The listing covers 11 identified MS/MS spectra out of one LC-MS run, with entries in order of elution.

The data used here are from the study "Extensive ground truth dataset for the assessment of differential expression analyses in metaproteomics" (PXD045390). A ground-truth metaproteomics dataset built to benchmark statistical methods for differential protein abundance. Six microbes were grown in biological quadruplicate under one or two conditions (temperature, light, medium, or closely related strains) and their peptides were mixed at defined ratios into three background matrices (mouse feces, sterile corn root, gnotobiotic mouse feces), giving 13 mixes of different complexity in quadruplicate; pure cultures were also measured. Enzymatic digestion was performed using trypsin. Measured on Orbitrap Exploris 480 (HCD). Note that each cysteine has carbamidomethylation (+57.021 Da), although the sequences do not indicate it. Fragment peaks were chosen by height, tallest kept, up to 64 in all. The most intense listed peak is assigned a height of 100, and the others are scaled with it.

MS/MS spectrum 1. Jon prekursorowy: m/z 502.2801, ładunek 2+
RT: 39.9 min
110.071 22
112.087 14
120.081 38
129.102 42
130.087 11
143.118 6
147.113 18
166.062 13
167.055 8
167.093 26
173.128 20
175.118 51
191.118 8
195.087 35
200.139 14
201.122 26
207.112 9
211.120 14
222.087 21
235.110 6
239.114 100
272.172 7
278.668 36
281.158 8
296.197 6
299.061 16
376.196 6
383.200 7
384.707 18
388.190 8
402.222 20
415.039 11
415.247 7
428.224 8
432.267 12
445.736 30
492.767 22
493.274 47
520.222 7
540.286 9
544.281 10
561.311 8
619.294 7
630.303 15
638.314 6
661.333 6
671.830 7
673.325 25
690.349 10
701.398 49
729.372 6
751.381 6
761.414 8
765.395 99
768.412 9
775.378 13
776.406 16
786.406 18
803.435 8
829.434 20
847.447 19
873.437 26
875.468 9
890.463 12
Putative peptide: LSLEETRR
How sure: secure, 99%
Modifications: none
Ions assigned: R-NH3 immonium 112.087, a2 173.128, y1 175.118, b2 201.122, y4^2 281.158, b3-H2O 296.197, y6^2 402.222, y3 432.267, y7^2 445.736, parent-H2O^2 493.274, y4-NH3 544.281, y4 561.311, y5-NH3 673.325, y5 690.349, y6-NH3 786.406, y6 803.435, b7 829.434, y7-NH3 873.437, y7 890.463

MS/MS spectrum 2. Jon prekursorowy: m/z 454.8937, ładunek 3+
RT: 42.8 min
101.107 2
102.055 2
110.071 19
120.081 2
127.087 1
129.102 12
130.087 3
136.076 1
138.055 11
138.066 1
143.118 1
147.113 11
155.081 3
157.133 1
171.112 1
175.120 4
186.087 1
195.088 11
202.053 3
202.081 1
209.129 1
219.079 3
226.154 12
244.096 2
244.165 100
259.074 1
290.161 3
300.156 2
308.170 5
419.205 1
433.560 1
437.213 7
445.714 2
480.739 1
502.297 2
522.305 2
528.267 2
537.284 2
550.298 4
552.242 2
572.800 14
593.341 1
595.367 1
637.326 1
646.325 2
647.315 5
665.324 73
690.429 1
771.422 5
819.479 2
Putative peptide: AM(+15.99)AIEREEIER
How sure: probable, 90%
Modifications: oxidation on M2
Ions assigned: E immonium 102.055, b2-CH4SO 155.081, y1 175.120, y3^2 209.129, b2 219.079, parent-CH4SO^3 433.560, y7^2 480.739, y8^2 537.284, y9^2 572.800, y10-H2O^2 637.326, y10^2 646.325
Looks chimeric with: HGLEIDPK, 2+, precursor 454.75. Ions: y1 147.113, b2 195.088, y2 244.165, b3 308.170, b4 437.213, b5 550.298, b6 665.324, y7 771.422

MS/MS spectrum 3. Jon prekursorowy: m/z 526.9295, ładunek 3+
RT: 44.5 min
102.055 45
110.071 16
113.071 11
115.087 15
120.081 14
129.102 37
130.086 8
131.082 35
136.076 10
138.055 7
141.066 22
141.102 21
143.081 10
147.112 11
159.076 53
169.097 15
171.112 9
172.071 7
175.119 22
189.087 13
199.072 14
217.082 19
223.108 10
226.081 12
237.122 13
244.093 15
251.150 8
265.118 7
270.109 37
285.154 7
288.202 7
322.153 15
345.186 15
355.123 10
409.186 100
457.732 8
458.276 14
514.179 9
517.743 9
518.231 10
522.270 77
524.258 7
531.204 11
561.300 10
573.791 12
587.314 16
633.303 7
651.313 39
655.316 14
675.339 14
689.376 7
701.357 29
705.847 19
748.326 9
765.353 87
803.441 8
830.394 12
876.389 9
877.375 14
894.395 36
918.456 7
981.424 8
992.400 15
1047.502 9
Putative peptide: APTYVEDKNSGELR
How sure: probable, 90%
Modifications: none
Ions assigned: E immonium 102.055, Y immonium 136.076, a2 141.102, b2 169.097, y1 175.119, y2 288.202, y9^2 524.258, y5 561.300, y10^2 573.791, y11^2 655.316, y6 675.339, y12^2 705.847, y7 803.441, y8 918.456, y9 1047.502
Looks chimeric with: ASENELSM(+15.99)R, 2+, precursor 526.74. Ions: b2 159.076, y2 322.153, y3 409.186, y4 522.270, b5 531.204, y5 651.313, y6 765.353, y7 894.395, y8 981.424

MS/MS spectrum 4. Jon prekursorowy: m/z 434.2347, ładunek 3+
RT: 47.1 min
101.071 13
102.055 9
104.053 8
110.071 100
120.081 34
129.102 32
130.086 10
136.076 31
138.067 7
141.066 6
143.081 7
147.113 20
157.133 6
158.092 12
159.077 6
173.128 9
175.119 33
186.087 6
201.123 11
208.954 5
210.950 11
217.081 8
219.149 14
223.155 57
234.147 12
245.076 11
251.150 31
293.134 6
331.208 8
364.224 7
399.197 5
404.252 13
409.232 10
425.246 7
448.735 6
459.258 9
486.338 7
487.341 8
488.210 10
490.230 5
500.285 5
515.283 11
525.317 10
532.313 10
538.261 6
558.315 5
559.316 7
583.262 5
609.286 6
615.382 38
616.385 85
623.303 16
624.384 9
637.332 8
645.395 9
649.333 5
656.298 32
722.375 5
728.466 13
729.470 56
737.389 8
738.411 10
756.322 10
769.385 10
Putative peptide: DSREPALQAVSK
How sure: probable, 90%
Modifications: none
Ions assigned: Q immonium 101.071, E immonium 102.055, y1-H2O 129.102, y1-NH3 130.086, y1 147.113, y2 234.147, b5^2 293.134, y4 404.252, b4 488.210, y5-NH3 515.283, y5 532.313, y6 645.395, b6 656.298, b7 769.385

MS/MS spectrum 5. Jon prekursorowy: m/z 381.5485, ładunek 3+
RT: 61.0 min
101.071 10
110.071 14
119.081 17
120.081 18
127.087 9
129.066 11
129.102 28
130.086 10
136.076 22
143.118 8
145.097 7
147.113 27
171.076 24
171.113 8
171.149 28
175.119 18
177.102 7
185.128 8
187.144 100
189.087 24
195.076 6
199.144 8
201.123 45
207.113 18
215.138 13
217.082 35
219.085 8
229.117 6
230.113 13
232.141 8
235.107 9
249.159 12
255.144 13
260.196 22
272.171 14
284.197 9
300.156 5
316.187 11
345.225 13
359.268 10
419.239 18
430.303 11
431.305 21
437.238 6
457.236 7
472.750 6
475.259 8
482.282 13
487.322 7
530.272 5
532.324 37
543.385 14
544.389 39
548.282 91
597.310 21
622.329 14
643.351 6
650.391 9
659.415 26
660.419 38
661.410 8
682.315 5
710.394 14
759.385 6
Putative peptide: VVAYIDHLGR
How sure: secure, 99%
Modifications: none
Ions assigned: H immonium 110.071, Y immonium 136.076, a2 171.149, y1 175.119, b2 199.144, y2 232.141, y3 345.225, y8^2 472.750, y4 482.282, y5 597.310, b6-H2O 643.351, y6 710.394

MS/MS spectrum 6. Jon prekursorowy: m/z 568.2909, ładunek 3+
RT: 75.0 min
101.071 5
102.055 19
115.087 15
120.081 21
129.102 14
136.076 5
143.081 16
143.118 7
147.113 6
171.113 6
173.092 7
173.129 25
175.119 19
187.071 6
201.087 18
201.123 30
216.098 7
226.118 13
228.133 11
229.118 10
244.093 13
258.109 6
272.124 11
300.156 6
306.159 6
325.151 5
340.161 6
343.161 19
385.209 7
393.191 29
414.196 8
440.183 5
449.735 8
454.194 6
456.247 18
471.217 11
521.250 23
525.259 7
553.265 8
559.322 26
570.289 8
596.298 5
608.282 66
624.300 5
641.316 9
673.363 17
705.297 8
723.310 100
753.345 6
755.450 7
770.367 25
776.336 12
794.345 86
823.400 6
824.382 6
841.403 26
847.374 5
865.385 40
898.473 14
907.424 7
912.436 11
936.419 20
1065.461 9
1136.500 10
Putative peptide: SLFGGGAGGTPQNPSSLR
How sure: probable, 90%
Modifications: none
Ions assigned: Q immonium 101.071, F immonium 120.081, a2 173.129, y1 175.119, b2 201.123, y8^2 449.735, y5 559.322, y14-NH3^2 641.316, y6 673.363, y8 898.473
Looks chimeric with: GGINEVAEAAADSQSMR, 3+, precursor 569.27. Ions: b3 228.133, y2 306.159, y3 393.191, b5 471.217, y4 521.250, b6 570.289, y5 608.282, y6 723.310, b8 770.367, y7 794.345, b9 841.403, y8 865.385, b10 912.436, y9 936.419, y10 1065.461, y11 1136.500

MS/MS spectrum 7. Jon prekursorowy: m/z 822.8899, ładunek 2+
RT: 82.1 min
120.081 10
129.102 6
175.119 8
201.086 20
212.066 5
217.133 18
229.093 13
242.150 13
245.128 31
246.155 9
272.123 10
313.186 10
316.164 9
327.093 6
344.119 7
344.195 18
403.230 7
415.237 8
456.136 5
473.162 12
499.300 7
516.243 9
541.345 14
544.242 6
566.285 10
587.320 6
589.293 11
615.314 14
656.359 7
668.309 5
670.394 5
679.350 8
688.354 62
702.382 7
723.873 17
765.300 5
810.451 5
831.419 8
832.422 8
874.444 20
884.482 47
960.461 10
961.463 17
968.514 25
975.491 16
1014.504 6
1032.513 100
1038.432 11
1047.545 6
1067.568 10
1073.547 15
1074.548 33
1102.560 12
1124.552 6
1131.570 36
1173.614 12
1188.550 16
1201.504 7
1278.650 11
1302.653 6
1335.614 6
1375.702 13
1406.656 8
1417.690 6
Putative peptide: NNDEVLEELGEAGQK
How sure: probable, 90%
Modifications: none
Ions assigned: y1-H2O 129.102, b2-NH3 212.066, b2 229.093, b3-NH3 327.093, b3 344.119, y4 403.230, b4-NH3 456.136, b4 473.162, y6 589.293, y7 702.382, y8 831.419, y8 M+1 832.422, y9 960.461, y10 1073.547

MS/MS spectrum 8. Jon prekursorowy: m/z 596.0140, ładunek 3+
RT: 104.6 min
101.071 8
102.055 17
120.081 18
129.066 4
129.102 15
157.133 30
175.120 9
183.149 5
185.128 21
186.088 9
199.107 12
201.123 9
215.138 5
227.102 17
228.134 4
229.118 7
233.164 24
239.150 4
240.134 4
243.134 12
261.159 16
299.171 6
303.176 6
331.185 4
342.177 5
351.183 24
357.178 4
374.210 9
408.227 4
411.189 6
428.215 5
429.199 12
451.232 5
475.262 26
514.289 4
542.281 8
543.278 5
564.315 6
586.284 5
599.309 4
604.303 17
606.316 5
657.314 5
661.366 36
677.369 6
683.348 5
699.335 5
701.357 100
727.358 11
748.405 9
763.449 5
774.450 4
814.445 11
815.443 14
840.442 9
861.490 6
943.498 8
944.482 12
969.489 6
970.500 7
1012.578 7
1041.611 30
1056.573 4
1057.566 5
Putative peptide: LFVEQKPAVLPLFER
How sure: secure, 99%
Modifications: none
Ions assigned: Q immonium 101.071, E immonium 102.055, F immonium 120.081, y1 175.120, a2 233.164, b2 261.159, y5^2 331.185, int. VEQ 357.178, y3 451.232, y4 564.315, b5-H2O 599.309, y5 661.366, y13^2 763.449, y6 774.450, b9 1012.578, y9 1041.611
Looks chimeric with: ALEDIGQLELPETAAGR, 3+, precursor 594.98. Ions: b2 185.128, y3 303.176, b4 429.199, y5 475.262, b5 542.281, y6 604.303, y7 701.357, b7 727.358, y8 814.445, b8 840.442, b9 969.489, y10 1056.573

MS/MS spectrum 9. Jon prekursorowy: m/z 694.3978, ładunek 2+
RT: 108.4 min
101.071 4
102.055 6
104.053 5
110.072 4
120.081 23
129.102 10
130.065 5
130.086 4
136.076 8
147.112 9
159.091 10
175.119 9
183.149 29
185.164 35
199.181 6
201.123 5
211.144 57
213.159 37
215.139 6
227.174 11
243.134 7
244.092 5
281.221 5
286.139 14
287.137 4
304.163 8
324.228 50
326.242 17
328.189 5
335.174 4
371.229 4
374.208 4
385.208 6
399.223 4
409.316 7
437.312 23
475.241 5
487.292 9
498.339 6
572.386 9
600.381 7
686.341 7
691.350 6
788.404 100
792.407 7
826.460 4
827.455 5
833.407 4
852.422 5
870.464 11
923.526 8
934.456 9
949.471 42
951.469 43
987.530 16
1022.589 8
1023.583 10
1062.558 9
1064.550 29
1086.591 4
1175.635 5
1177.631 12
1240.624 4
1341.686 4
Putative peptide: VLILPTALDNYR
How sure: probable, 90%
Modifications: none
Ions assigned: Y immonium 136.076, y1 175.119, a2 185.164, b2 213.159, int. ILP 324.228, b3 326.242, int. LILP 437.312, y8^2 475.241, y7 852.422, y8 949.471, y9 1062.558, y10 1175.635
Looks chimeric with: VGFVGGM(+15.99)DIPLIR, 2+, precursor 695.38. Ions: b3 304.163, y4 498.339, y9 987.530, y10 1086.591

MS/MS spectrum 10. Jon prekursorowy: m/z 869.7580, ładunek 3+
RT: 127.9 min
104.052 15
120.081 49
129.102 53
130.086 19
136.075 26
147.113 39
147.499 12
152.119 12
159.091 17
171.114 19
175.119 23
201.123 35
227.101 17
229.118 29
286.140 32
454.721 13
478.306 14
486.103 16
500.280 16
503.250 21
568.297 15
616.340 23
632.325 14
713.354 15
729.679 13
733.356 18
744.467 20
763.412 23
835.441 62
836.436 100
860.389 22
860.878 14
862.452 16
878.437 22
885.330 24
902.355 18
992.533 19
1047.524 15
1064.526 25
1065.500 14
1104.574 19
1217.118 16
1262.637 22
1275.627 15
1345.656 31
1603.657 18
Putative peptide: DLFDAAGLKMPDAPTWDFIADAAR
How sure: probable, 90%
Modifications: none
Ions assigned: M immonium 104.052, F immonium 120.081, W immonium 159.091, y1 175.119, a2 201.123, b2 229.118, y5 503.250, y6 616.340, y7 763.412, y8 878.437, y9 1064.526, y11 1262.637, b13 1345.656

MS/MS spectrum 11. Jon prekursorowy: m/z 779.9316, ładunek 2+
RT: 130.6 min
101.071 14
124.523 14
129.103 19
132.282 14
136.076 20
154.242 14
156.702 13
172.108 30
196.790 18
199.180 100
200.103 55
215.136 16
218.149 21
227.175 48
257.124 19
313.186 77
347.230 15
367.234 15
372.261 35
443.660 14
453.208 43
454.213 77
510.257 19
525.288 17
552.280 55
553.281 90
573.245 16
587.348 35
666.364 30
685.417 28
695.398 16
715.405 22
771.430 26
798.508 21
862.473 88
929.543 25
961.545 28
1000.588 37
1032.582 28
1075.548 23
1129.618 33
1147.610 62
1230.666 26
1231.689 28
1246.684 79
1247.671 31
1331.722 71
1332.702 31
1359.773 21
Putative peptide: QAIVDAVFQGAAAVAK
How sure: secure, 99%
Modifications: none
Ions assigned: a1 101.071, y1-H2O 129.103, a2 172.108, b2 200.103, y2 218.149, int. QGA 257.124, b3 313.186, b5-NH3 510.257, y7 587.348, y8 715.405, y9 862.473, y10 961.545, y11 1032.582, y12 1147.610, y13 1246.684